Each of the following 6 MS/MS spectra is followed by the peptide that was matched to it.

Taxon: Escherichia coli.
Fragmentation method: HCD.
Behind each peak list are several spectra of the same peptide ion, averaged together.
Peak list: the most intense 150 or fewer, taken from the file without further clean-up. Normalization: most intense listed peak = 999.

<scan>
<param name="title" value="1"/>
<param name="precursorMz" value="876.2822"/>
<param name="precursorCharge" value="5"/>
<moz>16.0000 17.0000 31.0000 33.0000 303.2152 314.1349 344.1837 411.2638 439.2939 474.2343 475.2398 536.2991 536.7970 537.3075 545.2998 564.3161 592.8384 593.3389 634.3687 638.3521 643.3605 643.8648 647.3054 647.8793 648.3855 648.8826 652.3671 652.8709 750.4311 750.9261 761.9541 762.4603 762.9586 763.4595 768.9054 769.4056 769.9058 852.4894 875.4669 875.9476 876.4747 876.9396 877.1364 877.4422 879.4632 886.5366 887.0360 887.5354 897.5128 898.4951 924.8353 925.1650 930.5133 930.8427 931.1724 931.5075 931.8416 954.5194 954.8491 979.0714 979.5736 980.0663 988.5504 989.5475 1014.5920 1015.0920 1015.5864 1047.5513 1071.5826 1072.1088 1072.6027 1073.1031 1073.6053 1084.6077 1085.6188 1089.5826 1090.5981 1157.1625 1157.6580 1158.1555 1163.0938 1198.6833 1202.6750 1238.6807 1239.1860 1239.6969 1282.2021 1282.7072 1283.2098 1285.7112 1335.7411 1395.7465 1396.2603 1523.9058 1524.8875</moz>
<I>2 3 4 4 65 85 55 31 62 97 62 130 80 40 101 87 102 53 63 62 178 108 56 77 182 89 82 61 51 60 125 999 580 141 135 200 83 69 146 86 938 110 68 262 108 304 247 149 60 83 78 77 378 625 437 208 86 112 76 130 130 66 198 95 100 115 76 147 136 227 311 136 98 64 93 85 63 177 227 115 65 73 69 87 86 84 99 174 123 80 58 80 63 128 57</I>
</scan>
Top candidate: ALLHEPDVLTLTLTAPESYGIDAGQPLILHGVQVGQVIDRK
Est. probability: 0.90
Peak identities: 930.8427 [y26+++ M+1], 931.1724 [y26+++ M+2], 930.5133 [y26+++], 1072.6027 [y20++ M+1], 886.5366 [y16++], 887.0360 [y16++ M+1], 1157.6580 [y22++ M+1], 1072.1088 [y20++], 931.5075 [y26+++ M+3], 988.5504 [b9], 643.3605 [b6-H2O], 1157.1625 [y22++], 1282.7072 [y24++ M+1], 887.5354 [y16++ M+2], 1071.5826 [b10-H2O], 1073.1031 [y20++ M+2], 979.0714 [y18++], 536.2991 [b10-H2O++], 979.5736 [y18++ M+1], 1283.2098 [y24++ M+2], 1158.1555 [y22++ M+2], 1015.0920 [y19++ M+1], 592.8384 [b11-H2O++], 545.2998 [b10++], 1014.5920 [y19++], 1282.2021 [y24++], 1073.6053 [y20++ M+3], 989.5475 [b9 M+1], 1238.6807 [y23++], 564.3161 [b5], 1239.1860 [y23++ M+1], 1089.5826 [b10], 314.1349 [internal-PES], 1239.6969 [y23++ M+2], 652.3671 [b12++], 1285.7112 [b12-H2O], 536.7970 [b10-H2O++ M+1], 1015.5864 [y19++ M+2], 1198.6833 [y11], 1202.6750 [b11], 980.0663 [y18++ M+2], 303.2152 [y2], 1090.5981 [b10 M+1], 652.8709 [b12++ M+1], 897.5128 [y8-NH3], 750.9261 [b14-H2O++ M+1], 1335.7411 [y12], 647.3054 [internal-PESYGI], 593.3389 [b11-H2O++ M+1], 750.4311 [b14-H2O++], 537.3075 [b10-H2O++ M+2]

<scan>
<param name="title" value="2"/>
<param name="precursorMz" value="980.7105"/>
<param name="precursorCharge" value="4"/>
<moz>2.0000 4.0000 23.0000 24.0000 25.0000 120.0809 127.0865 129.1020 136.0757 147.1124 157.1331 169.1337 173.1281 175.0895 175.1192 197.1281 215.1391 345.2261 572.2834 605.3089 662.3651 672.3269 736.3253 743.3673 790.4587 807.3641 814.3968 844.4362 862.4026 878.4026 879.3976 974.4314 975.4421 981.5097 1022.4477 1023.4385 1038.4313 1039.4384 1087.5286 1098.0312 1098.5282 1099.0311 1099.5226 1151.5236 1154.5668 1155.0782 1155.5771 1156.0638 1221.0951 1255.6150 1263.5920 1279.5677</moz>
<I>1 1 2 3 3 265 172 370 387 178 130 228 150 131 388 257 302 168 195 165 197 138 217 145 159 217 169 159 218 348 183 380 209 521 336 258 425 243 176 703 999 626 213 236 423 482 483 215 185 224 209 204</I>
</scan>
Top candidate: AMQQILSQPHRPTAVFC(cam)GGDIMAMGALC(cam)AADEM(ox)GLR
Est. probability: 0.90
Peak identities: 1098.5282 [b20++ M+1], 1098.0312 [b20++], 1099.0311 [b20++ M+2], 1155.5771 [b21++ M+2], 1155.0782 [b21++ M+1], 1038.4313 [y9], 1154.5668 [b21++], 175.1192 [y1], 974.4314 [y9-CH4SO], 878.4026 [y8], 120.0809 [immonium F], 1039.4384 [y9 M+1], 1151.5236 [y10], 1255.6150 [b23++], 736.3253 [y6], 807.3641 [y7], 1156.0638 [b21++ M+3], 1099.5226 [b20++ M+3], 975.4421 [y9-CH4SO M+1], 1279.5677 [y12], 572.2834 [b5], 879.3976 [y8 M+1], 1087.5286 [y10-CH4SO], 814.3968 [y8-CH4SO], 345.2261 [y3], 743.3673 [y7-CH4SO], 672.3269 [y6-CH4SO], 175.0895 [a2]

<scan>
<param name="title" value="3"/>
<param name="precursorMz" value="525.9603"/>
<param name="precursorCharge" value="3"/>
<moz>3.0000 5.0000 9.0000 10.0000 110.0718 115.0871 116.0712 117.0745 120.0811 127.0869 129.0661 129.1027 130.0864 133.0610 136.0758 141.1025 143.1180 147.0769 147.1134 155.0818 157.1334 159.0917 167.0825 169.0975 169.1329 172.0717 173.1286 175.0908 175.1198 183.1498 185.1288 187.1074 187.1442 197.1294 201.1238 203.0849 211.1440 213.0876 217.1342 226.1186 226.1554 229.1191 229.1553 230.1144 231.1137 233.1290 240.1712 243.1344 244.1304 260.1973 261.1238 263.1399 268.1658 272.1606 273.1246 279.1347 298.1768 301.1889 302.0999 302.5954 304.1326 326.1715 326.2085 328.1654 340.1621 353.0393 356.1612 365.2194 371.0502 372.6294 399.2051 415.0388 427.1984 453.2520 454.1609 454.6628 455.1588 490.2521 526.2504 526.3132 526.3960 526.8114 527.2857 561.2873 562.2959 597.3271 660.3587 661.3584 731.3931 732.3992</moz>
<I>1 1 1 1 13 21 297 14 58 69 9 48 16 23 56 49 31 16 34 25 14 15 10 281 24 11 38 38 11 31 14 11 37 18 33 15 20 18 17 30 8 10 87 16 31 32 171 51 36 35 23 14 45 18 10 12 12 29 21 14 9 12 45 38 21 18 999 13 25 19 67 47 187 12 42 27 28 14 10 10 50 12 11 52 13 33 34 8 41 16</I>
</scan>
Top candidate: AMTLLTTLAVADDIK
Est. probability: 0.90
Peak identities: 399.2051 [b4-H2O], 561.2873 [y5], 129.1027 [y1-H2O], 731.3931 [y7], 175.0908 [a2], 260.1973 [y2], 147.1134 [y1], 660.3587 [y6], 732.3992 [y7 M+1], 130.0864 [y1-NH3], 203.0849 [b2], 490.2521 [y4], 562.2959 [y5 M+1], 304.1326 [b3], 661.3584 [y6 M+1]

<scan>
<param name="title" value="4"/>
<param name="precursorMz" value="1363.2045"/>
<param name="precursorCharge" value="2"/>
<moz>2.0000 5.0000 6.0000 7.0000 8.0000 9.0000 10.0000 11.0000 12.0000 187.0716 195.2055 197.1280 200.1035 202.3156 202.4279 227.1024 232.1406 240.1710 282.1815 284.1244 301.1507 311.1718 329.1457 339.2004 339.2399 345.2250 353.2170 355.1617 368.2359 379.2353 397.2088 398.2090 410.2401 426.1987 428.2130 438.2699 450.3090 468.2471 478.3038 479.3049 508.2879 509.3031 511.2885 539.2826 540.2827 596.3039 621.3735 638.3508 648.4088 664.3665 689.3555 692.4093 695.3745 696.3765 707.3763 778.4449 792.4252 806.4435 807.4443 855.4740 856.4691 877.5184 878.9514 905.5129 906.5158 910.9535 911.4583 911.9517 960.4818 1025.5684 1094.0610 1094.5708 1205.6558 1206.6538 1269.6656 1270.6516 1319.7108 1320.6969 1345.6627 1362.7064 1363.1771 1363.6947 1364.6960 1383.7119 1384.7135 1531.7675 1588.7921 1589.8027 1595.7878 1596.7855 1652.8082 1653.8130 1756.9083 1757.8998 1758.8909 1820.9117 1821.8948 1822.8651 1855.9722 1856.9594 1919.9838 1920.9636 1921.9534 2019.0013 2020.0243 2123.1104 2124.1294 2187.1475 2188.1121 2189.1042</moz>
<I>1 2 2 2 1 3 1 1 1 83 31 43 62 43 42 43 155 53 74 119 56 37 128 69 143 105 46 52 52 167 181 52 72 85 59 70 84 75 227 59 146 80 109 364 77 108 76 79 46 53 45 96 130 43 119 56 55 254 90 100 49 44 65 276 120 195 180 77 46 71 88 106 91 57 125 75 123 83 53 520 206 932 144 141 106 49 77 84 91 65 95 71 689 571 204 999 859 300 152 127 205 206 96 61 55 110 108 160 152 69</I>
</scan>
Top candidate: AAGEPLPAVVPAGPDNPM(ox)GLYALYIGR
Est. probability: 0.99
Peak identities: 1820.9117 [y17], 1821.8948 [y17 M+1], 1756.9083 [y17-CH4SO], 1757.8998 [y17-CH4SO M+1], 539.2826 [b6], 905.5129 [b10], 806.4435 [b9], 478.3038 [internal-PLPAV], 1920.9636 [y18 M+1], 1919.9838 [y18], 1758.8909 [y17-CH4SO M+2], 910.9535 [y17++], 397.2088 [internal-GEPL], 911.4583 [y17++ M+1], 379.2353 [internal-PLPA], 2187.1475 [y21], 232.1406 [y2], 1855.9722 [y18-CH4SO], 508.2879 [y4], 1383.7119 [y12], 329.1457 [b4], 1856.9594 [y18-CH4SO M+1], 1269.6656 [y11], 1319.7108 [y12-CH4SO], 906.5158 [b10 M+1], 284.1244 [internal-GEP], 707.3763 [b8], 2123.1104 [y21-CH4SO], 511.2885 [a6], 2124.1294 [y21-CH4SO M+1], 1094.5708 [y21++ M+1], 1384.7135 [y12 M+1], 345.2250 [y3], 855.4740 [y7], 1921.9534 [y18 M+2], 692.4093 [y6], 1652.8082 [y15], 1595.7878 [y14], 1205.6558 [y11-CH4SO], 807.4443 [b9 M+1], 1094.0610 [y21++], 426.1987 [b5], 1589.8027 [y15-CH4SO M+1], 187.0716 [internal-GE], 1320.6969 [y12-CH4SO M+1], 540.2827 [b6 M+1], 911.9517 [y17++ M+2], 1588.7921 [y15-CH4SO], 621.3735 [y5], 1270.6516 [y11 M+1], 282.1815 [internal-LPA], 1653.8130 [y15 M+1], 1025.5684 [y9], 878.9514 [y17-CH4SO++], 1596.7855 [y14 M+1], 200.1035 [b3], 479.3049 [internal-PLPAV M+1], 1206.6538 [y11-CH4SO M+1], 301.1507 [a4], 778.4449 [a9], 398.2090 [a5], 355.1617 [internal-AGEP], 856.4691 [y7 M+1], 960.4818 [y18++], 689.3555 [b8-H2O], 877.5184 [a10], 227.1024 [internal-EP], 197.1280 [internal-VP]

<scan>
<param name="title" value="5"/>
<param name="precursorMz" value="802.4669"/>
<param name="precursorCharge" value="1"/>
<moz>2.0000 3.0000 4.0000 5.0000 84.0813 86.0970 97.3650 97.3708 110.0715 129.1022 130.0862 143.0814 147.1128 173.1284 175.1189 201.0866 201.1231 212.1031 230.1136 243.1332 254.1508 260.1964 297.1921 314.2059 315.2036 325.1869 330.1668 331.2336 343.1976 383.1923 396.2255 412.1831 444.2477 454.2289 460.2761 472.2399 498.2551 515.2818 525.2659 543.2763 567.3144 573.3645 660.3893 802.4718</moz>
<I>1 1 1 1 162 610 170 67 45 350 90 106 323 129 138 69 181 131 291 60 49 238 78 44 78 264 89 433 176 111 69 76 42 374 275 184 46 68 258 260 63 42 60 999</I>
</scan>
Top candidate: AASIEALK
Est. probability: 0.99
Peak identities: 802.4718 [p], 86.0970 [immonium L/I], 331.2336 [y3], 454.2289 [b5-H2O], 129.1022 [y1-H2O], 147.1128 [y1], 230.1136 [b3], 460.2761 [y4], 325.1869 [b4-H2O], 543.2763 [b6], 525.2659 [b6-H2O], 260.1964 [y2], 472.2399 [b5], 201.1231 [internal-SI], 343.1976 [b4], 84.0813 [immonium K-NH3], 173.1284 [internal-SI-CO], 143.0814 [b2], 330.1668 [internal-SIE], 315.2036 [a4], 201.0866 [internal-EA], 515.2818 [a6], 660.3893 [y6], 243.1332 [internal-IE], 573.3645 [y5], 444.2477 [a5]

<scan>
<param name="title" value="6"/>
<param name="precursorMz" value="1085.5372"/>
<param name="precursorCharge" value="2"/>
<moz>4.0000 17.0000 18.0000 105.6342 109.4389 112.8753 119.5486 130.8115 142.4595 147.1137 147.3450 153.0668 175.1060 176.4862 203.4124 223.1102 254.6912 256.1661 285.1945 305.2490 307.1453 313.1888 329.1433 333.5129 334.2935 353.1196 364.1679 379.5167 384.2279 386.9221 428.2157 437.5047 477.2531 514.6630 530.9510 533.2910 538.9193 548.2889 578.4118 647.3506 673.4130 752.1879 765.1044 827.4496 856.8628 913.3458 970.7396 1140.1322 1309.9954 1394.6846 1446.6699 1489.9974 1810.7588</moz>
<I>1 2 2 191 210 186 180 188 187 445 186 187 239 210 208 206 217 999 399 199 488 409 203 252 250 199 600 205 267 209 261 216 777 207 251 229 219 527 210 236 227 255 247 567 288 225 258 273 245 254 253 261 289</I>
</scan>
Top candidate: AAILGAESFGFGTGPM(ox)VALGC(cam)K
Est. probability: 0.90
Peak identities: 256.1661 [b3], 477.2531 [y4], 364.1679 [y3], 827.4496 [y8-CH4SO], 548.2889 [y5], 307.1453 [y2], 147.1137 [y1], 647.3506 [y6]